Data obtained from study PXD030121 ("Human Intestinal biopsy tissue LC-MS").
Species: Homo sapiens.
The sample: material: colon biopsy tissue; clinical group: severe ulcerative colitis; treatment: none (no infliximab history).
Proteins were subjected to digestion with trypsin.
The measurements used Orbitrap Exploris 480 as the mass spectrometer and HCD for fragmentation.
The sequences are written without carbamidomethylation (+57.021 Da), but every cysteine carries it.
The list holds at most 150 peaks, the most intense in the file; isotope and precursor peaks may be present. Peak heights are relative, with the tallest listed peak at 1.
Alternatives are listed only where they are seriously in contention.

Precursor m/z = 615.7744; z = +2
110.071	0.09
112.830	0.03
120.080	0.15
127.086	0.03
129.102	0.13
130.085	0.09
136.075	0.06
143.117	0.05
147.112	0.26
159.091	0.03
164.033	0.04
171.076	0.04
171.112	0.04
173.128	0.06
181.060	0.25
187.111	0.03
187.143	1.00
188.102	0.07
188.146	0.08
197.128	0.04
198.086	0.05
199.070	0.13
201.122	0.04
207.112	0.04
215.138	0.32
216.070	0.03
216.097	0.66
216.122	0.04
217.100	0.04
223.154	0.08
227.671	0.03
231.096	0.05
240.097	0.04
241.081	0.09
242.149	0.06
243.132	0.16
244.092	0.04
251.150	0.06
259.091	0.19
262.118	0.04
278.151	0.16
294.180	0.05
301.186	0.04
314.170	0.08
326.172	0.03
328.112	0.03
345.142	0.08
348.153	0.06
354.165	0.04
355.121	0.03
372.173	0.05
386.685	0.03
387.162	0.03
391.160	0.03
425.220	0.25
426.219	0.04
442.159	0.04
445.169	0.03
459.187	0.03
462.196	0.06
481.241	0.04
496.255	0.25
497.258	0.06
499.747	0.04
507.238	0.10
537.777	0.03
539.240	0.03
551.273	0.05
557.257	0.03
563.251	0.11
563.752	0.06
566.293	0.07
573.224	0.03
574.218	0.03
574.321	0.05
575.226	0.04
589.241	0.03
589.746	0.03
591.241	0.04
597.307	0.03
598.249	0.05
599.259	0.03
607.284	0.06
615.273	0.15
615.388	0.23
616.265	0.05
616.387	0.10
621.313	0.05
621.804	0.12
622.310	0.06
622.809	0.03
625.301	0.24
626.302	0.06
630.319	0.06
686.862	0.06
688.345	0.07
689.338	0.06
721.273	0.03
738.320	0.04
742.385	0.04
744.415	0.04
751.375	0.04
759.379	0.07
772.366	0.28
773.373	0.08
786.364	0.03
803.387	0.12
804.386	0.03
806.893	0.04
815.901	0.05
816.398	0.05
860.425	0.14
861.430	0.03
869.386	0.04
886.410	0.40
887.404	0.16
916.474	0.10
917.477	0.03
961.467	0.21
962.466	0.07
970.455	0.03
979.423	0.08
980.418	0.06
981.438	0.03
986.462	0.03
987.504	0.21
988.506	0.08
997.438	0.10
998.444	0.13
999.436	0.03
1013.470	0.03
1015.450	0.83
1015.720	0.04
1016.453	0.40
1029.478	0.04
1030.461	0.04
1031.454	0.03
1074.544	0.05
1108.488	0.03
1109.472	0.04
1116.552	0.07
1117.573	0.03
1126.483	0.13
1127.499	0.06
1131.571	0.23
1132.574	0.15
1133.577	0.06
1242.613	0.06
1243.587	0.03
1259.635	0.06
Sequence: SQENFEAFMK
Confidence in the match: 0.99
PTMs: none; Chemical formula: C54H79N13O18S; Precursor mass error: -3.6 ppm; Matched intensity: 40%; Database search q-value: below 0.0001; Protein match: Fatty acid-binding protein, liver (FABP1, P07148); Position in protein: 11-20; Taxon: Homo sapiens; Peptide ends: one end was not made by the enzyme
Peak assignments: 1015.450 y8 | 216.097 b2 | 886.410 y7 | 1016.453 y8 iso1 | 772.366 y6 | 147.112 y1 | 496.255 y4 | 425.220 y3 | 625.301 y5 | 278.151 y2 | 120.080 immonium F | 199.070 b2-NH3 | 1126.483 y9-NH3 | 129.102 y1-H2O | 563.251 y9-H2O^2 | 997.438 y8-H2O | 130.085 y1-NH3 | 345.142 b3 | 773.373 y6 iso1 | 188.102 a2 | 607.284 y5-H2O | 626.302 y5 iso1 | 497.258 y4 iso1 | 462.196 NFEA internal | 348.153 FEA internal | 563.752 y9-H2O^2 iso1 | 198.086 b2-H2O | 217.100 b2 iso1 | 244.092 EN internal | 262.118 NF internal | 442.159 b4-NH3 | 869.386 y7-NH3 | 426.219 y3 iso1 | 391.160 ENF internal | 328.112 b3-NH3 | 386.685 y6^2